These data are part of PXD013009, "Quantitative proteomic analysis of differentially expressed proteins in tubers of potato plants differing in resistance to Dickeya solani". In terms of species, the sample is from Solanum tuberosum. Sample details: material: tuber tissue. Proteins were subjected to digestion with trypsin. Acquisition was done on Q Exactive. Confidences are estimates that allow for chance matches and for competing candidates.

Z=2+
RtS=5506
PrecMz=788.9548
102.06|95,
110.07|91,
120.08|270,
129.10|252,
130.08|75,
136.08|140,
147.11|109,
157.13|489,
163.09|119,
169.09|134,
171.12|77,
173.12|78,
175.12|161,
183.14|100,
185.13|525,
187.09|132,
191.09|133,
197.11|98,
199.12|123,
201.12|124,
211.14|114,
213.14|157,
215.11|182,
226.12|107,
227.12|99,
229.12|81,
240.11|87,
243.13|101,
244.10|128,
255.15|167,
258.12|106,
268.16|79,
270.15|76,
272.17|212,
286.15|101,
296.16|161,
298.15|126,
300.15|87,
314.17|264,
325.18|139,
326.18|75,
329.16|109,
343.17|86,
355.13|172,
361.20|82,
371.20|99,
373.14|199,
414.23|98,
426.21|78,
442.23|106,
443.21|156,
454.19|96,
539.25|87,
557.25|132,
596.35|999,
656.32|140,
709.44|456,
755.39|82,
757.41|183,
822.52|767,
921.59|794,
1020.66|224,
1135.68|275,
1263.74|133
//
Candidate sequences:
1) ALEGADVVIIPAGVPR	99%
Mods: none
Formula: C71H121N19O21
Monoisotopic mass: 1575.8984 Da
Precursor mass error: -2.2 ppm
Matched intensity: 49%
Order not fixed by the main ion series: A1-E3, G4-A5, P11-V14
Identified fragments: y1 +R (175.12) | y2 +P (272.17) | y6 (596.35) | y7 +I (709.44) | y8 +I (822.52) | y9 +V (921.59) | y10 +V (1020.66) | y11 +D (1135.68) | y13 +GA (1263.74) | b3 +ALE (314.17) | b5 +GA (442.23) | b6 +D (557.25) | b7 +V (656.32) | b8 +V (755.39) | y2-NH3 (255.15) | b6-H2O (539.25) | a5 (414.23) | int. IP (211.14) | int. PAG (226.12) | int. LEG (300.15) | int. EGAD (373.14)